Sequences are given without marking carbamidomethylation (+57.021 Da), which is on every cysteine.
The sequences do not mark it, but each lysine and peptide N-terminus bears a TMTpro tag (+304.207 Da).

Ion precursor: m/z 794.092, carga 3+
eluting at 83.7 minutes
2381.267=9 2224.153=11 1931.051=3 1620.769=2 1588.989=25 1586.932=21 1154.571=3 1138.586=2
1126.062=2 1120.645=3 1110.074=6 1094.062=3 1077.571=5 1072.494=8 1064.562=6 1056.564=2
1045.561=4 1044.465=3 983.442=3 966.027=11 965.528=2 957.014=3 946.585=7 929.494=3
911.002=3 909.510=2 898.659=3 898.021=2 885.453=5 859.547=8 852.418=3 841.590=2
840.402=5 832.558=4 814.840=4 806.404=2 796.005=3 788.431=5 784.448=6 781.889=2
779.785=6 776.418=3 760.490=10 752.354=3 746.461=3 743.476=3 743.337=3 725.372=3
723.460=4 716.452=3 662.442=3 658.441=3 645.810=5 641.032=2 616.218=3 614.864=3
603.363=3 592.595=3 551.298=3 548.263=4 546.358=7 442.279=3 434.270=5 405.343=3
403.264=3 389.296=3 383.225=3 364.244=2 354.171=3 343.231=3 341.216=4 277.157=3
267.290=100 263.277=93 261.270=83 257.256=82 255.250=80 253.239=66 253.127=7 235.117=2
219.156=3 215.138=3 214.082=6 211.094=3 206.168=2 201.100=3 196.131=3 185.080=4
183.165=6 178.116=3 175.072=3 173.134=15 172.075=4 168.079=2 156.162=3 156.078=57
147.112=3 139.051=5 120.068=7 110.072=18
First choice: GAIITVSSGSCCKPTPH
Match confidence: 75%
Runners-up: none in contention
Explained peaks:
- imm(H), 110.072
- y1, 156.078
- y2-H2O, 235.117
- y2, 253.127
- y3, 354.171
- b3, 546.358
- y8²⁺, 645.810
- y11-H2O²⁺, 752.354
- b5, 760.490
- p-NH3³⁺, 788.431
- y13-H2O²⁺, 852.418
- b6, 859.547
- b7, 946.585
- b13-NH3²⁺, 957.014
- b13²⁺, 965.528
- b15²⁺, 1064.562
- y12, 1620.769

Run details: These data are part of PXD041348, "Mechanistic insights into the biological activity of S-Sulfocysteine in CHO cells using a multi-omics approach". The analysed material came from Cricetulus griseus. Sample conditions: run type: fraction series; strain: CHO-K1 GS; material: cells; extract: tryptic peptides, high pH reversed-phase fraction; fraction: fraction 4. Cleaved with trypsin. Run on timsTOF Pro.